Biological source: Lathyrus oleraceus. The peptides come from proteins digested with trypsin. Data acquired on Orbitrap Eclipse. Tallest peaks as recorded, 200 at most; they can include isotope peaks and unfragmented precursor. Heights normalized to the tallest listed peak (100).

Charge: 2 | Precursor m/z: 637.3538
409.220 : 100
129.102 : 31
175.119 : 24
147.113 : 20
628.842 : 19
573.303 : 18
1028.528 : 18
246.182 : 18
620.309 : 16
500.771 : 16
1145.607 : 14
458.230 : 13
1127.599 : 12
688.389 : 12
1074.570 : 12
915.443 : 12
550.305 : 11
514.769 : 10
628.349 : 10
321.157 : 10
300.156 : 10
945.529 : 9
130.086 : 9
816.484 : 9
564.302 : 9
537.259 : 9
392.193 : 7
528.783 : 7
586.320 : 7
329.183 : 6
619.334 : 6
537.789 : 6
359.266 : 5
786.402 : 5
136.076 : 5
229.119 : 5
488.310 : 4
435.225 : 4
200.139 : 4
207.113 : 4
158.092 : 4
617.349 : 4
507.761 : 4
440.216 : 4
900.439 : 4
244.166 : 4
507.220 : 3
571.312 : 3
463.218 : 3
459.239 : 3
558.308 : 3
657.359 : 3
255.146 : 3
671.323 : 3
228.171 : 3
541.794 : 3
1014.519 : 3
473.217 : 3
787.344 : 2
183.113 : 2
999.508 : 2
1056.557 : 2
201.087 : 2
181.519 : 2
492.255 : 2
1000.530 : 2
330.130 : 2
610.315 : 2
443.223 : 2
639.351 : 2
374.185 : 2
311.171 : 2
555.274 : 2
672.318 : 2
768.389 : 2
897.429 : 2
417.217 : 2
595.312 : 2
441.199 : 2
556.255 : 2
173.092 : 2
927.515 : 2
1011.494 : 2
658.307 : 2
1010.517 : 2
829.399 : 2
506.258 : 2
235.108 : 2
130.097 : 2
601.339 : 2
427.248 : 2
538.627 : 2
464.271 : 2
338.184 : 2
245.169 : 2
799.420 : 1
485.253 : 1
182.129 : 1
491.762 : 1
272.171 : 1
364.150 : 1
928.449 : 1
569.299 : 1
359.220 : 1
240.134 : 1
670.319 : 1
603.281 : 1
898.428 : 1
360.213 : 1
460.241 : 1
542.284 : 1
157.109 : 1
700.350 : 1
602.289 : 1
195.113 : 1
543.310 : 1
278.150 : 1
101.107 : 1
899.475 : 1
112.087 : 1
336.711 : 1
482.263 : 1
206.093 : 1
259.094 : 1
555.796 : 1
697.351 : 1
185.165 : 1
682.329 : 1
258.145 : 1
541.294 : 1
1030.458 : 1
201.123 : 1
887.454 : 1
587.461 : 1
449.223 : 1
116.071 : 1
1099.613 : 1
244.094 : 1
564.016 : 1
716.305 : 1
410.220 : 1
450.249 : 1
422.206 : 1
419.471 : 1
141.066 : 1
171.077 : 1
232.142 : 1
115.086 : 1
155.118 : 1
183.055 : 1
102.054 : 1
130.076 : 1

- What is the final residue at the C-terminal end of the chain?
  Lysine (K)

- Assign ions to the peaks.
  129.102  y_1-18
147.113  y_1
628.842  prec-17^2
573.303  y_10^2
1028.528  b_9
246.182  y_2
1145.607  y_10
458.230  b_4
1127.599  b_10
688.389  y_6
1074.570  y_9
915.443  b_8
514.769  b_9^2
628.349  prec-18^2
945.529  y_8
130.086  y_1-17
816.484  y_7
564.302  b_10^2
528.783  y_9-18^2
586.320  b_5
329.183  b_3
537.789  y_9^2
359.266  y_3
786.402  b_7
488.310  y_4
200.139  b_2
617.349  y_5
440.216  b_4-18
657.359  b_6
228.171  y_2-18
183.113  b_2-17
1056.557  y_9-18
201.087  internal-AE
1000.530  a_9
330.130  internal-AEE
639.351  b_6-18
311.171  b_3-18
768.389  b_7-18
897.429  b_8-18
441.199  b_4-17
173.092  internal-AE-28
927.515  y_8-18
1011.494  b_9-17
1010.517  b_9-18
506.258  b_9-17^2
182.129  b_2-18
569.299  b_5-17
240.134  internal-EK-18
898.428  b_8-18+i
101.107  a_1
259.094  internal-EE
258.145  internal-EK
887.454  a_8
449.223  b_8-18^2
102.054  immonium E

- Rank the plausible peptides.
  KAEEKAEEIVK - secure, 99%

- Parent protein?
  Synechocystis YCF37 (KIW84_024807, A0A9D5BD31, Pisum sativum), residues 79 to 89.